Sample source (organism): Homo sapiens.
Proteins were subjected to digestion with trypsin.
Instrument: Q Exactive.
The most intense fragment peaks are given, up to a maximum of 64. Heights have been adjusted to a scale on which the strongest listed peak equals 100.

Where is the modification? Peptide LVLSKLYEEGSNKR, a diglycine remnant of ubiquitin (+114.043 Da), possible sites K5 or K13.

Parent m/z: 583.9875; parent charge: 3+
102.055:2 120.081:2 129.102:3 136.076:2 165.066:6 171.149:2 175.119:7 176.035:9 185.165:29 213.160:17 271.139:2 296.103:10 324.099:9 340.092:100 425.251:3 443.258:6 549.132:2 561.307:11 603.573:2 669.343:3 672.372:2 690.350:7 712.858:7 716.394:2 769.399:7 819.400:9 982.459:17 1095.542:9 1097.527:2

Site = K5; peptide = LVLSK(+114.04)LYEEGSNKR. For y5 at 561.307, y8 at 982.459 and y9 at 1095.542, K5 gives a match and placement on K13 gives none.

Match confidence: very strong, 99%
Assignments: 175.119 -> y1, 561.307 -> y5, 690.350 -> y6, 819.400 -> y7, 982.459 -> y8, 1095.542 -> y9, 669.343 -> y10++, 712.858 -> y11++, 769.399 -> y12++, 213.160 -> b2, 185.165 -> a2, 425.251 -> internal-LSK(+114.04)-H2O, 443.258 -> internal-LSK(+114.04), 102.055 -> imm. E, 136.076 -> imm. Y